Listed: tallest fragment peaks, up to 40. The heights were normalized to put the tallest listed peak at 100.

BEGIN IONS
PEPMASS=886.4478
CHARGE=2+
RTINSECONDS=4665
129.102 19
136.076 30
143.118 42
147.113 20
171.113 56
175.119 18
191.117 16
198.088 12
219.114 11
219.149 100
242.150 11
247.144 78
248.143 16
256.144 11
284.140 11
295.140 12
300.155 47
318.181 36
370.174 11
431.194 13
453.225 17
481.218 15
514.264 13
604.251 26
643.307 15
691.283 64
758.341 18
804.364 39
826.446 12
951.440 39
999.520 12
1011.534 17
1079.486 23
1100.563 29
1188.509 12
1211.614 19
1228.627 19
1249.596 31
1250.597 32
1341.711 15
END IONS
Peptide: GLEMLQTIKDEFGYK (firm)
Modified residues: none | Formula: C80H126N18O25S | Calculated monoisotopic mass: 1770.8862 Da | Precursor error: -2.9 ppm | Cleavages seen: 10 of 14 | Protein match: 2-dehydro-3-deoxyphosphooctonate aldolase (kdsA, Q9ZN55) | Neutral mass: 1770.881 Da | Order not fixed by the main ion series: G1-L2, I8-K9, F12-Y14
Peak labels:
147.113,y1
514.264,y4
643.307,y5
758.341,y6
999.520,y8
1100.563,y9
1228.627,y10
1341.711,y11
171.113,b2
300.155,b3
431.194,b4
129.102,y1-H2O
1211.614,y10-NH3
143.118,a2
136.076,imm Y

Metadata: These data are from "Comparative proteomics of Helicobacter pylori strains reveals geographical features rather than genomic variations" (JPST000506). Protease: trypsin.